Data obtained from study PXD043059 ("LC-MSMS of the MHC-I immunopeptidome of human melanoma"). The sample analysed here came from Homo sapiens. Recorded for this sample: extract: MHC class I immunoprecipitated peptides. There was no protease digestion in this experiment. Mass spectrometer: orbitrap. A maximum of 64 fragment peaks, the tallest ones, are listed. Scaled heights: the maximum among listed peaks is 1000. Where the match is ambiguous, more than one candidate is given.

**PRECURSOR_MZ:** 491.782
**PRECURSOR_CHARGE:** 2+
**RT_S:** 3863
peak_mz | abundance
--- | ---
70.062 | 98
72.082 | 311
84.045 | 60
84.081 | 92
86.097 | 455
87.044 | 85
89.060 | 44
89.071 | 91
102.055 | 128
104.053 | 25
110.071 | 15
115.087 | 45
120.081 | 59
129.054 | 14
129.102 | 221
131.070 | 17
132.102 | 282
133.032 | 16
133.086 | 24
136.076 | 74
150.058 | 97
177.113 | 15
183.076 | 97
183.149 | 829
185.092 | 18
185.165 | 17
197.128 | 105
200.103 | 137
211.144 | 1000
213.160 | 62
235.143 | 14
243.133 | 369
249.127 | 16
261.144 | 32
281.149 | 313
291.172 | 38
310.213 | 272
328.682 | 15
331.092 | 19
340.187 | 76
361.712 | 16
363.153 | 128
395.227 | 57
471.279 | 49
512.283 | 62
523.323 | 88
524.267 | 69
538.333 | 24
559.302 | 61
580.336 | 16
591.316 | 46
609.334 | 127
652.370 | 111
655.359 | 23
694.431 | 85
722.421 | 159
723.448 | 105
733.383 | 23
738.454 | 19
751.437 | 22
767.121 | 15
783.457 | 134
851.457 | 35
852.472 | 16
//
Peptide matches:
  AQKPSPLEL: 0.99
PTMs: none
Molecular formula: C44H75N11O14
Monoisotopic mass: 981.5495 Da
Stretches of unproven order: A1-Q2, P4-S5
Labelled peaks: 86.10 = L/I immonium | 243.13 = y2-H2O | 132.10 = y1 | 722.42 = b7 | 200.10 = b2 | 783.46 = y7 | 102.06 = E immonium | 609.33 = b6 | 183.08 = b2-NH3 | 84.08 = K-NH3 immonium | 340.19 = PLE internal | 524.27 = PSPLE internal | 512.28 = b5 | 84.05 = E-H2O immonium | 395.23 = PSPL internal | 471.28 = y4 | 591.32 = b6-H2O | 851.46 = b8 | 261.14 = y2 | 655.36 = y6 | 361.71 = b7++